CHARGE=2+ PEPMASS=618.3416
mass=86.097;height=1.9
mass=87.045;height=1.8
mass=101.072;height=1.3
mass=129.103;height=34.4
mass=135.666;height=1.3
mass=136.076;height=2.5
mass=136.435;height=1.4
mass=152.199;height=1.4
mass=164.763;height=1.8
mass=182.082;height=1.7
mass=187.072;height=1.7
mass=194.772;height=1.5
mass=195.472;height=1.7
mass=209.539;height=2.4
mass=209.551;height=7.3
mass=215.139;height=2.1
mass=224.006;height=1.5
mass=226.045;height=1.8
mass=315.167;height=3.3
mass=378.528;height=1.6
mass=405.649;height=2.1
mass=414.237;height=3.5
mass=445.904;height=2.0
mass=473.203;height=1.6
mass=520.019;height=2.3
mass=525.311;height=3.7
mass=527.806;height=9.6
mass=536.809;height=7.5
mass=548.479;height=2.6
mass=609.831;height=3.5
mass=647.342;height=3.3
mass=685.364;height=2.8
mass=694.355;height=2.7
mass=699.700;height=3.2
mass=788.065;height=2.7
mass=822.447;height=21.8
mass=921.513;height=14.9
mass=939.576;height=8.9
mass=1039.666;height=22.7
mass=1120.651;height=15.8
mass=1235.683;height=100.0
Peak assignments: 182.082 (y1+), 694.355 (y5+), 822.447 (y6+), 921.513 (y7+), 525.311 (y8++), 1120.651 (y9+), 187.072 (b2+), 315.167 (b3+), 414.237 (b4+), 939.576 (b8+), 527.806 (b9++), 609.831 (p-NH3++), 1235.683 (p+), 86.097 (Imm-L/I), 101.072 (Imm-Q), 136.076 (Imm-Y)
Candidate: DAKVKQRIDY
Estimated probability: 99%
Other possibilities: n/a
Modifications: none
Molecular formula: C54H90N16O17
Calculated mass: 1234.6670 Da
Precursor error: +1.3 ppm
Cleavages seen: 7 of 9
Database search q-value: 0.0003
Species: Homo sapiens
Precursor neutral mass: 1234.669 Da
Residues the ladder does not order: Q6-I8

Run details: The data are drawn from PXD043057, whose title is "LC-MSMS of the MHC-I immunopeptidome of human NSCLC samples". Species sampled: Homo sapiens. Experimental condition: material: lung tumor tissue; clinical group: non-small cell lung carcinoma; extract: MHC class I immunoprecipitation (W6/32), eluted peptides. Note that the peptides were measured with no protease digestion. MS/MS acquired on orbitrap.